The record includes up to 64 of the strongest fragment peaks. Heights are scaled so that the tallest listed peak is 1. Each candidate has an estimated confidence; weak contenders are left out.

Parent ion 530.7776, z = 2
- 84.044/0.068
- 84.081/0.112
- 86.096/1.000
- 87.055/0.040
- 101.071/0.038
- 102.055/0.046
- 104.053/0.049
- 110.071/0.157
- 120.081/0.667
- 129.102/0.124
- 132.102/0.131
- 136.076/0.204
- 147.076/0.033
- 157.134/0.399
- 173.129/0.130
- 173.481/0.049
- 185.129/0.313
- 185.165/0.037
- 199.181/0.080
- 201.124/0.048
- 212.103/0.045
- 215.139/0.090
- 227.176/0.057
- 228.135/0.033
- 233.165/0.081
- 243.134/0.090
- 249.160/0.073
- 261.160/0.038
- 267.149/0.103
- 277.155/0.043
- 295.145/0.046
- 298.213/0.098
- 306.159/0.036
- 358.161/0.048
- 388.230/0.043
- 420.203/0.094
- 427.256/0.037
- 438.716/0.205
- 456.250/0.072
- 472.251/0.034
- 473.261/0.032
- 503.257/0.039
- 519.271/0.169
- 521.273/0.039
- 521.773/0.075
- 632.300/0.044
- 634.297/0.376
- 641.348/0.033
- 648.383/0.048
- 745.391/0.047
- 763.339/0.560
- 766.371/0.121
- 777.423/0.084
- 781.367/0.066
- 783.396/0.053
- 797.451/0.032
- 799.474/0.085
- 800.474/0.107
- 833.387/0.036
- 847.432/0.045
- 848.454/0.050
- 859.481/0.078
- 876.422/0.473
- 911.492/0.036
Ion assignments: 306.159 y(2), 420.203 y(3), 519.271 y(4), 634.297 y(5), 763.339 y(6), 876.422 y(7), 438.716 y(7)++, 185.129 b(2), 298.213 b(3), 427.256 b(4), 641.348 b(6), 911.492 b(8), 456.250 b(8)++, 157.134 a(2), 521.773 prec-H2O++, 199.181 internal-LL-CO, 215.139 internal-LE-CO, 227.176 internal-LL, 243.134 internal-LE, 358.161 internal-LED, 84.044 imm E-H2O, 86.096 imm L/I, 87.055 imm N, 102.055 imm E, 104.053 imm M
Assignment: ALLEDVNRM (near certain)
Modifications: none | Mass error: +2.2 ppm | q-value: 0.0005 | Organism: Homo sapiens | Neutral mass: 1059.541 Da | Residues whose order the peaks leave open: A1-L2

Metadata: Origin (species): Homo sapiens. Sample details: run type: fraction series; strain: SK-N-MC expressing HLA-A*02:01; material: cells; health: Ewing sarcoma; treatment: interferon gamma; dose: 100 IU/mL; time: 24 h; extract: HLA class I peptides (bb7.2 immunoprecipitation); fraction: 10. Digestion protocol: none (no protease). Data were collected with HCD fragmentation on Orbitrap Fusion.